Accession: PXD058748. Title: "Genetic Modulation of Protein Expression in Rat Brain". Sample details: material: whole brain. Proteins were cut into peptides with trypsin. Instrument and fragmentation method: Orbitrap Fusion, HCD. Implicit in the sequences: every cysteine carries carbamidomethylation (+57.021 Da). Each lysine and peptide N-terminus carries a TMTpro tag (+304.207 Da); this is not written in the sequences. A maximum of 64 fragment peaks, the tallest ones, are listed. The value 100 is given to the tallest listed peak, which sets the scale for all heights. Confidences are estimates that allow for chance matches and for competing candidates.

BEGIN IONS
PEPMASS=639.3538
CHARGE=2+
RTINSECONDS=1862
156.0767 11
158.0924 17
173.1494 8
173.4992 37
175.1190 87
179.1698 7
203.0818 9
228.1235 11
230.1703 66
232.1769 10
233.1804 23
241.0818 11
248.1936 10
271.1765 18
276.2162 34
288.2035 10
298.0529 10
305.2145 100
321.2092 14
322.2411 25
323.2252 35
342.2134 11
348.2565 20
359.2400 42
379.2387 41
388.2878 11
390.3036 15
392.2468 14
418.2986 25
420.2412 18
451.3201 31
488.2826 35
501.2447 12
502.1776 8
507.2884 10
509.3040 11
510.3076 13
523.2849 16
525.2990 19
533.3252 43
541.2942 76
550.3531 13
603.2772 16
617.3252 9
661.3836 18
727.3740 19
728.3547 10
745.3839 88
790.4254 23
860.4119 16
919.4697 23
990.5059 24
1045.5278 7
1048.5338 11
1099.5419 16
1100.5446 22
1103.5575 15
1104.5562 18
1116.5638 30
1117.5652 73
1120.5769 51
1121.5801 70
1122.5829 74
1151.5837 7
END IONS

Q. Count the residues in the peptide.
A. It contains 8 residues.

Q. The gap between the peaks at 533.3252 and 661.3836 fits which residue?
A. The separation is 128.0584, consistent with glutamine (Q) at residue mass 128.0586.

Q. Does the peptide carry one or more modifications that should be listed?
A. Nope.

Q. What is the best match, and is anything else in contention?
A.
1. LDQEEALR, 99%

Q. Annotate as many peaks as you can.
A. y1+ (175.1190), y2+ (288.2035), y3+ (359.2400), y4+ (488.2826), y5+ (617.3252), y6+ (745.3839), y7+ (860.4119), b1+ (418.2986), b2+ (533.3252), b3+ (661.3836), b4+ (790.4254), b5+ (919.4697), b6+ (990.5059), y1-NH3+ (158.0924), y2-NH3+ (271.1765), y3-NH3+ (342.2134), y6-H2O+ (727.3740), y6-NH3+ (728.3547), a1+ (390.3036), internal-DQEE (502.1776), cleaved tag (305.2145)

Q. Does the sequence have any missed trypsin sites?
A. Missed cleavages: none.

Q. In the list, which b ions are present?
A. b1, b2, b3, b4, b5 and b6.

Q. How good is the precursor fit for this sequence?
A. Theory gives m/z 639.3547; the error is then -1.3 ppm.

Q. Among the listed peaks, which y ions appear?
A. y1, y2, y3, y4, y5, y6 and y7.